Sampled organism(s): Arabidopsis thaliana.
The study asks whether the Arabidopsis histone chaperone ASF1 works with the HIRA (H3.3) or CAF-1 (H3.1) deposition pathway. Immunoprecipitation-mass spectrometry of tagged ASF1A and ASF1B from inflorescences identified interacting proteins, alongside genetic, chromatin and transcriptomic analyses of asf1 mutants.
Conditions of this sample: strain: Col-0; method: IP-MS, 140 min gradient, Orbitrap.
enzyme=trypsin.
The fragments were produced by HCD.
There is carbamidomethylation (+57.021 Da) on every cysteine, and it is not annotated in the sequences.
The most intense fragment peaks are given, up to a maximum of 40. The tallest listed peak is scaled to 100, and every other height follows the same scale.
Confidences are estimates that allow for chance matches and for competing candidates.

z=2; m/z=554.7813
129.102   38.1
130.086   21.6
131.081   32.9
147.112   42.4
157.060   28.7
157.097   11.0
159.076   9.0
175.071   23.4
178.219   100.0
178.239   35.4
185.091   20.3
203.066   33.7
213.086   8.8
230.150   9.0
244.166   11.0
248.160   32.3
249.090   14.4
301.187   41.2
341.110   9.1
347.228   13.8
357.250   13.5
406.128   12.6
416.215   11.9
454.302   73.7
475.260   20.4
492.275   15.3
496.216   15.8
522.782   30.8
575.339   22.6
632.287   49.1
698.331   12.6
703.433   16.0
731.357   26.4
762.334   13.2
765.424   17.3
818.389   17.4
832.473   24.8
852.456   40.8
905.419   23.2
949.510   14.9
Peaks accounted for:
y1-18: 129.102
y1-17: 130.086
y1: 147.112
b2-64: 213.086
y2-18: 230.150
y2: 248.160
a2: 249.090
y3: 347.228
b3: 406.128
parent-64^2: 522.782
y5: 575.339
b6-64: 698.331
y6: 703.433
b6: 762.334
y7: 832.473
Peptide: M[Oxidation]EEKVEVTK [confident]
Chemical formula: C46H81N11O18S
Calculated monoisotopic mass: 1107.5482 Da
Error: -0.1 ppm
Matched intensity: 31%
Cleavages seen: 6 of 8
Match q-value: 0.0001
Residues the ladder does not order: M1-E2, V5-E6
Looks chimeric with: SDSSVSEDGPK (2+), giving b2 203.066, y2 244.166, y3 301.187, y4 416.215, y6 632.287, y7 731.357, y8 818.389, y9 905.419